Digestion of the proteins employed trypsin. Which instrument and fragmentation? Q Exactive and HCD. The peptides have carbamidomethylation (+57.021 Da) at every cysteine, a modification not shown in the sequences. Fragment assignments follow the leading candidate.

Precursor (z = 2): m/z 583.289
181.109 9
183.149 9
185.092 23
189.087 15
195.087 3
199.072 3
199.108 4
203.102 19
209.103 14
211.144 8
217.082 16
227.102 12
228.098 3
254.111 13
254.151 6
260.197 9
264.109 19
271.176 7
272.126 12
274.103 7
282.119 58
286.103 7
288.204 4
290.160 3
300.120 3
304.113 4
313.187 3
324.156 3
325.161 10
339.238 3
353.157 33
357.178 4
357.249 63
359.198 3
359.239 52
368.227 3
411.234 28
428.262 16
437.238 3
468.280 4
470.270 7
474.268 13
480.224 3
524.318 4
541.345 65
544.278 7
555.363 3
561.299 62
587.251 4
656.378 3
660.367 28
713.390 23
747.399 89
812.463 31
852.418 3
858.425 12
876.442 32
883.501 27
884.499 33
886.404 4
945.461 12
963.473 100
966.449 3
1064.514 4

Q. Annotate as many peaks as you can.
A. 288.20 y2; 359.24 y3; 474.27 y4; 561.30 y5; 660.37 y6; 747.40 y7; 876.44 y8; 963.47 y9; 1064.51 y10; 203.10 b2; 271.18 y2-NH3; 544.28 y5-NH3; 858.43 y8-H2O; 945.46 y9-H2O; 185.09 b2-H2O; 272.13 b3-H2O; 189.09 TS internal; 199.07 SE-H2O internal; 217.08 SE internal; 274.10 SDA internal; 286.10 SES-H2O internal; 304.11 SES internal

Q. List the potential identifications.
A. TTSESVSDALR (0.99)
Probable co-eluting peptide: SGHAVGDIPGVR/2 at m/z 582.81, with 282.12 b3; 353.16 b4; 428.26 y4; 541.35 y5; 713.39 y7; 812.46 y8; 883.50 y9